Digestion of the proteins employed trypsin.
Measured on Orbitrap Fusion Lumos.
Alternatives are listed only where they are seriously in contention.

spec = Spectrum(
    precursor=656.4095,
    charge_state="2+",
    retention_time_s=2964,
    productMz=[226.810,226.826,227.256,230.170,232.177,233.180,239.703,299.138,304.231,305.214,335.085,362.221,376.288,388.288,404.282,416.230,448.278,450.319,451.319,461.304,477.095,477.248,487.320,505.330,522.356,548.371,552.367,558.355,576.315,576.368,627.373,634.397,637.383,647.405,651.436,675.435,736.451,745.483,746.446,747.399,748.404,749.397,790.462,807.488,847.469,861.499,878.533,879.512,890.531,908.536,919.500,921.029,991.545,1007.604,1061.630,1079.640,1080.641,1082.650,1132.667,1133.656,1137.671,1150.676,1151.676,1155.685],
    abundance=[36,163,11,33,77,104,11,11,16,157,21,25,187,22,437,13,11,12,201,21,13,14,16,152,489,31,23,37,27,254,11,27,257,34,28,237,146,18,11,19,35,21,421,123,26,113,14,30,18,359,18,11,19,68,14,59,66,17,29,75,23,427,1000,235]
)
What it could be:
#1 (tmtpro)-VTAVDAK(tmtpro) (0.99)
PTMs: a TMTpro tag on the N-terminus and a TMTpro tag on K7
Bond coverage: 6 of 6
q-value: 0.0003
Observed mass: 1310.804 Da
Labelled peaks:
305.214 → intact tag
376.288 → a1
404.282 → b1
451.319 → y1
487.320 → b2-H2O
505.330 → b2
522.356 → y2
548.371 → a3
558.355 → b3-H2O
576.368 → b3
637.383 → y3
647.405 → prec-H2O^2
675.435 → b4
736.451 → y4
790.462 → b5
807.488 → y5
861.499 → b6
890.531 → y6-H2O
908.536 → y6